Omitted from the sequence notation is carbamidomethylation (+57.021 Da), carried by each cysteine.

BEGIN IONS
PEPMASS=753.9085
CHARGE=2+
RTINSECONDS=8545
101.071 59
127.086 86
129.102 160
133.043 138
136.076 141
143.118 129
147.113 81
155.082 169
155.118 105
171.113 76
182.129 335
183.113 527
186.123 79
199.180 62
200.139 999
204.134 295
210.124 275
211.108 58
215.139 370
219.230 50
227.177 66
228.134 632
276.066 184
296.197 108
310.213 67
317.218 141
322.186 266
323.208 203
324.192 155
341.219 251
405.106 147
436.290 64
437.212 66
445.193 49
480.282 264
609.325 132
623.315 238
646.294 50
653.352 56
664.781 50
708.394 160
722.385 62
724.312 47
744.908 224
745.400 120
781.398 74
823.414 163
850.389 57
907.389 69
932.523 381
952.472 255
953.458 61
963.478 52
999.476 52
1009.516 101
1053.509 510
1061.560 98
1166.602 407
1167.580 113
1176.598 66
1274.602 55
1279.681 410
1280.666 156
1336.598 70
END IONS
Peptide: QVILTEDVEYLGK, probability 0.99
Modified residues: none; Elemental formula: C68H111N15O23; Monoisotopic mass: 1505.7977 Da; Cleavages seen: 11 of 12; Residues whose order the peaks leave open: Q1-V2
Fragment matches:
101.071,a1
129.102,y1-H2O
136.076,Y immonium
143.118,LG-CO internal
147.113,y1
171.113,LG internal
186.123,y2-H2O
199.180,IL-CO internal
200.139,a2
204.134,y2
210.124,b2-H2O
211.108,b2-NH3
215.139,LT internal
227.177,IL internal
228.134,b2
317.218,y3
323.208,b3-H2O
324.192,b3-NH3
341.219,b3
436.290,b4-H2O
445.193,TEDV internal
480.282,y4
609.325,y5
708.394,y6
744.908,parent-H2O^2
745.400,parent-NH3^2
823.414,y7
952.472,y8
1009.516,b9-H2O
1053.509,y9
1166.602,y10
1279.681,y11

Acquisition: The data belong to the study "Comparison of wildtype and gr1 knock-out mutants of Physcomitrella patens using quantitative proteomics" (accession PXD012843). The sample analysed here came from Physcomitrium patens. The proteins had been digested by trypsin. The spectra come from Q Exactive, and fragmentation was by HCD.